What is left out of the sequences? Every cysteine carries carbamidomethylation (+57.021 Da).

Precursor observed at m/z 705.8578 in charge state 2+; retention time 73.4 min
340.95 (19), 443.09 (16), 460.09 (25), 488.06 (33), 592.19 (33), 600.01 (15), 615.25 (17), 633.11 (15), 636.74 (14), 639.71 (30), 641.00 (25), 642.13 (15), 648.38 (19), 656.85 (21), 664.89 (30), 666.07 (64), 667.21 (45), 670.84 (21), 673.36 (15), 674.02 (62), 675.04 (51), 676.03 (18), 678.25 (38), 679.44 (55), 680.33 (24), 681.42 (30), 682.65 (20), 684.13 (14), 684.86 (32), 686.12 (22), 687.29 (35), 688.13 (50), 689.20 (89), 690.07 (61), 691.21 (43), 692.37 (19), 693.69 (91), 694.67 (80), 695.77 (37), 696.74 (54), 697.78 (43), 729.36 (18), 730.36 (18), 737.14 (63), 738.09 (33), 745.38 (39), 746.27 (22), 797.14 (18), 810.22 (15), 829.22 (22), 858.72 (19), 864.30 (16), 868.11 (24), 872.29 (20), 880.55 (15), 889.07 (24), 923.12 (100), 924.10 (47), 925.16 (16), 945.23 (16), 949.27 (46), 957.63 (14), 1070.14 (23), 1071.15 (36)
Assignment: GGILFWADM[Oxidation]LGSK [confident]
Modifications: oxidation on M9
Molecular formula: C65H99N15O18S
Calculated mass: 1409.7013 Da
Precursor mass error: -0.2 ppm
Matched intensity: 29%
Precursor neutral mass: 1409.701 Da
Ions assigned:
  666.07 y6
  737.14 y7 +A
  923.12 y8 +W
  1070.14 y9 +F
  592.19 y10^2+ +L
  340.95 b4
  488.06 b5 +F
  674.02 b6 +W
  745.38 b7 +A
  460.09 a5
  696.74 parent-18^2+
  738.09 y7 isotope
  746.27 b7 isotope
  924.10 y8 isotope

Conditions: The proteins underwent trypsin digestion. MS/MS fragmentation: CID. MS2 resolution: low (0.5 m/z tolerance).